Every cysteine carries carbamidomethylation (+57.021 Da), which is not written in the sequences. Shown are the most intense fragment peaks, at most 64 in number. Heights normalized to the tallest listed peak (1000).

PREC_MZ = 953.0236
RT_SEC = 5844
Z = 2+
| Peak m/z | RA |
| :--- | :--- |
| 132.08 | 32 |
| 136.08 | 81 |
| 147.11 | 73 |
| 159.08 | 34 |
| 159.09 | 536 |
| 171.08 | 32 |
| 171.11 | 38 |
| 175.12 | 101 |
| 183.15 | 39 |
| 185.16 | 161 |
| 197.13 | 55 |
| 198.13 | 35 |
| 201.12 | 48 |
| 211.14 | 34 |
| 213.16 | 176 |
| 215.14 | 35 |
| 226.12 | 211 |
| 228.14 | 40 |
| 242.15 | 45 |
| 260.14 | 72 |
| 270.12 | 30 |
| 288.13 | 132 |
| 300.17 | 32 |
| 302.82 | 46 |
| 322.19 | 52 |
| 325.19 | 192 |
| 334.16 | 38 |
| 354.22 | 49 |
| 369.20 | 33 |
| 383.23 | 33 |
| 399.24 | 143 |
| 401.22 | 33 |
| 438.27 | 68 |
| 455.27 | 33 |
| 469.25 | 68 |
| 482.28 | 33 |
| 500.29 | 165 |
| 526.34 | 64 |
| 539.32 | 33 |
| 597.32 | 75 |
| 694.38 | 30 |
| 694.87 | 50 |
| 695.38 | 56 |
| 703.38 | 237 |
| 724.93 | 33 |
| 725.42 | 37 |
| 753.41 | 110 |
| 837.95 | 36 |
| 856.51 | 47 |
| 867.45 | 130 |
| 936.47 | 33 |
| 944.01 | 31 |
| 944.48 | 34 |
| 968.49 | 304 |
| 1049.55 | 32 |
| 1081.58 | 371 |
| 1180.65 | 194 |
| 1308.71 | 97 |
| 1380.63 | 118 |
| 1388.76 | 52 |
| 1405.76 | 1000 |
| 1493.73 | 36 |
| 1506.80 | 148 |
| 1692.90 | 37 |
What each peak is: 175.12 = y1, 322.19 = y2, 469.25 = y3, 597.32 = y4, 753.41 = y6, 867.45 = y7, 968.49 = y8, 1081.58 = y9, 1180.65 = y10, 1405.76 = y12, 703.38 = y12^2, 1506.80 = y13, 1692.90 = y14, 213.16 = b2, 399.24 = b3, 500.29 = b4, 694.38 = y12-H2O^2, 694.87 = y12-NH3^2, 837.95 = y14-H2O^2, 482.28 = b4-H2O, 185.16 = a2, 944.01 = precursor-H2O^2, 197.13 = internal LT-H2O, 198.13 = internal PQ-CO, 215.14 = internal LT, 226.12 = internal PQ, 228.14 = internal QV, 260.14 = internal WT-CO, 270.12 = internal WT-H2O, 288.13 = internal WT, 300.17 = internal LW, 325.19 = internal PQV, 401.22 = internal LWT, 438.27 = internal PQVL, 539.32 = internal PQVLT, 159.09 = immonium W, 695.38 = y12-NH3^2 13C
Top candidate: VLWTPQVLTNGVQFFR (confidence 0.99)
Modified residues: none; Calculated monoisotopic mass: 1904.0309 Da; Mass error: +0.9 ppm; Intensity explained: 80%; Cleavages seen: 12 of 15; Organism: Mus musculus; Measured neutral mass: 1904.033 Da

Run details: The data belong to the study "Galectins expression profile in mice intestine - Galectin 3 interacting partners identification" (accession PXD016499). Source organism: Mus musculus. Conditions of this sample: strain: C57BL/6; material: jejunum enterocytes. The digestion used trypsin. Ion dissociation was performed by HCD.